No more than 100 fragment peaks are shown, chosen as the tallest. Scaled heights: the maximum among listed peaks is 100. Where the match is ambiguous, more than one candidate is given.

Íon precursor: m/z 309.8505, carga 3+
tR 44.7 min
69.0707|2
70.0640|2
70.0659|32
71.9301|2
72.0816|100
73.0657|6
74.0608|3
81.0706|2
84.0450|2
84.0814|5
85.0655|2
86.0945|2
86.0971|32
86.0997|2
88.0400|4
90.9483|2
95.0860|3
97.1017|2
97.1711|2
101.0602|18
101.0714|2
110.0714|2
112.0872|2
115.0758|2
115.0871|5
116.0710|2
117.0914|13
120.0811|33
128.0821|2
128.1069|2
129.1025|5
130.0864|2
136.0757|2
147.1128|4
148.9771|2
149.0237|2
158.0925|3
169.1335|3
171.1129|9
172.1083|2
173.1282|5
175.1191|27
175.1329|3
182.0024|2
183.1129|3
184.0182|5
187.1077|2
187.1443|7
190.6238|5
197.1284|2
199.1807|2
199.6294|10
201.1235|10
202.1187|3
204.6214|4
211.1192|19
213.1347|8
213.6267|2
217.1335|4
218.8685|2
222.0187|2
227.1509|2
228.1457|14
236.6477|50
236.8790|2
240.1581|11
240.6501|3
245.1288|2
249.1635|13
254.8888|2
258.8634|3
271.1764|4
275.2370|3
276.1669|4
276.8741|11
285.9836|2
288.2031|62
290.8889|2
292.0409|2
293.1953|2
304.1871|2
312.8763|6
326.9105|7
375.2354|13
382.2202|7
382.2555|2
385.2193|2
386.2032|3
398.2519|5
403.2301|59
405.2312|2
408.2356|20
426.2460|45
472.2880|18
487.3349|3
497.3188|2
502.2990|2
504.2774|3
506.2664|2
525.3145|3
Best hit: ARPTVDIR (confidence 0.99)
Calculated mass: 926.5298 Da
Matched intensity: 55%
Bonds covered: 5 of 7
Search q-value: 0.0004
Protein's organism: Drosophila melanogaster
Peaks accounted for: 70.0659 is immonium P, 72.0816 is immonium V, 74.0608 is immonium T, 86.0971 is immonium L/I, 88.0400 is immonium D, 112.0872 is immonium R-NH3, 158.0925 is y1-NH3, 173.1282 is internal-TV-CO, 175.1191 is y1, 183.1129 is internal-TV-H2O, 201.1235 is internal-TV, 202.1187 is y3++, 204.6214 is b4-H2O++, 211.1192 is b2-NH3, 213.6267 is b4++, 228.1457 is b2, 271.1764 is y2-NH3, 288.2031 is y2, 385.2193 is y3-H2O, 386.2032 is y3-NH3, 398.2519 is a4, 403.2301 is y3, 408.2356 is b4-H2O, 426.2460 is b4, 497.3188 is a5, 502.2990 is y4, 525.3145 is b5

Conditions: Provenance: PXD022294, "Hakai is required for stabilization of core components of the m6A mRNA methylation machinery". organism=Drosophila melanogaster. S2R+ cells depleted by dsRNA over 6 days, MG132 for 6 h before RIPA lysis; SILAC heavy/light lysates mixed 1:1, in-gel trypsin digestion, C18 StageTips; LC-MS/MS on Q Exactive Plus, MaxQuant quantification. Sample details: strain: S2R+; material: cells; genotype: control knockdown (lacZ dsRNA). Digest: trypsin. Instrument: Q Exactive Plus; fragmentation: HCD.